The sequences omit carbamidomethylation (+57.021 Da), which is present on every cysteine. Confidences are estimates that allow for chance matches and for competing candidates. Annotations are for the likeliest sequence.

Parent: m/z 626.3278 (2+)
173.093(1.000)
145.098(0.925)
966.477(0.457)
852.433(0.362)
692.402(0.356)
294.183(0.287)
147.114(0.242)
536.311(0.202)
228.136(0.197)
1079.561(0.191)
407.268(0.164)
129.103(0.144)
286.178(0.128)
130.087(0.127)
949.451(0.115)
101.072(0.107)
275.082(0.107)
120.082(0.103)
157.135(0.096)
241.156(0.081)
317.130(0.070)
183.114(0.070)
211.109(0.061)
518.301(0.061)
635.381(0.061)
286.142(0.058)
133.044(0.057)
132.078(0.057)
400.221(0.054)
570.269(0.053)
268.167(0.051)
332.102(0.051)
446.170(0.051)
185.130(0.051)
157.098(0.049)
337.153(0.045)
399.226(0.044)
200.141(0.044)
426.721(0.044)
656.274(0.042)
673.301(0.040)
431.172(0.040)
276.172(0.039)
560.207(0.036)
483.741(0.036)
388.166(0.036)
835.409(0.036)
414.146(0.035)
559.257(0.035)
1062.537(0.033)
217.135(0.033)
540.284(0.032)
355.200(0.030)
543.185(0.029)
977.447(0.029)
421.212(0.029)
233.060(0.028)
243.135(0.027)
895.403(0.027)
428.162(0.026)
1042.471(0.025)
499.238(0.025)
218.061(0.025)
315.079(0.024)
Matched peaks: 147.11 y1 | 294.18 y2 | 407.27 y3 | 536.31 y4 | 635.38 y5 | 692.40 y6 | 852.43 y7 | 426.72 y7++ | 966.48 y8 | 483.74 y8++ | 1079.56 y9 | 540.28 y9++ | 173.09 b2 | 286.18 b3 | 400.22 b4 | 129.10 y1-H2O | 130.09 y1-NH3 | 276.17 y2-H2O | 518.30 y4-H2O | 835.41 y7-NH3 | 949.45 y8-NH3 | 1062.54 y9-NH3 | 268.17 b3-H2O | 145.10 a2 | 157.10 internal-GV | 157.14 internal-AL-CO | 185.13 internal-AL | 200.14 internal-LN-CO | 218.06 internal-CG | 228.14 internal-LN | 243.14 internal-EL | 275.08 internal-NC | 286.14 internal-GVE | 317.13 internal-CGV | 332.10 internal-NCG | 388.17 internal-LNC | 399.23 internal-GVEL | 431.17 internal-NCGV | 446.17 internal-CGVE | 120.08 imm F | 133.04 imm C(cam)
Likeliest peptide: TALNCGVELFK (prob. 99%)
Elemental formula: C55H90N14O17S
Calculated mass: 1250.6329 Da
From protein: Carbamoyl-phosphate synthase [ammonia], mitochondrial (CPS1, P31327)
Observed mass: 1250.641 Da

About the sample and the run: This one is from Homo sapiens. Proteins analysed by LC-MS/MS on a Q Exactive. The sample: method: Q Exactive, LC-MS/MS. Fragmented using HCD.